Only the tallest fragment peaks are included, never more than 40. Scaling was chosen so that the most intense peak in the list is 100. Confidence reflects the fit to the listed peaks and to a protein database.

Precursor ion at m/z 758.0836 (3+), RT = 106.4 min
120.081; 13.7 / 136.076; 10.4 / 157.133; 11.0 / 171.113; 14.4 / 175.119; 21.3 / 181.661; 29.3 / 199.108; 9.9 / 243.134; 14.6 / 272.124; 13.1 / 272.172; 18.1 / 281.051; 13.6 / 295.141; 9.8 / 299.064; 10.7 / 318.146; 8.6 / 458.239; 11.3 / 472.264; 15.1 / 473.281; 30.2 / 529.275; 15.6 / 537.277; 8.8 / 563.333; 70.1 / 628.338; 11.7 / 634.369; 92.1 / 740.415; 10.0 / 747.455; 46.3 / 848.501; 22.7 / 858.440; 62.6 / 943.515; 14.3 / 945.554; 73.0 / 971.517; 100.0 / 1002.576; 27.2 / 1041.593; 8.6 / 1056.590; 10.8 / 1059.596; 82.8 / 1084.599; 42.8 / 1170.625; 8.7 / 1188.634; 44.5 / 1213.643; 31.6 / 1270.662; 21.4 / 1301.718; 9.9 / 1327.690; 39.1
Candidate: ALSDRTDVLLEGGPTLAGAFLR
Certainty: secure
Alternative assignments: none in contention
Calculated monoisotopic mass: 2271.2223 Da
Matched intensity: 81%
Protein: Riboflavin biosynthesis protein RibD (ribD, P9WPH1)
Organism: Mycobacterium tuberculosis
Observed mass: 2271.229 Da
Residues whose order the peaks leave open: A1-V8, G18-L21
Peak identities:
  120.08 imm. F
  157.13 a2
  171.11 PT-CO internal
  175.12 y1
  199.11 PT internal
  243.13 LE internal
  473.28 y9(2+)
  563.33 y5
  634.37 y6
  747.46 y7
  848.50 y8
  858.44 b8
  945.55 y9
  971.52 b9
  1002.58 y10
  1041.59 y11-H2O
  1059.60 y11
  1084.60 b10
  1170.63 y12-H2O
  1188.63 y12
  1213.64 b11
  1270.66 b12
  1301.72 y13
  1327.69 b13

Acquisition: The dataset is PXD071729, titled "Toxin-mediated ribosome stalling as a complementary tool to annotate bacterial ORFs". Sampled organism(s): Mycobacterium tuberculosis H37Rv. Proteolysis: trypsin. Spectra from Orbitrap Eclipse.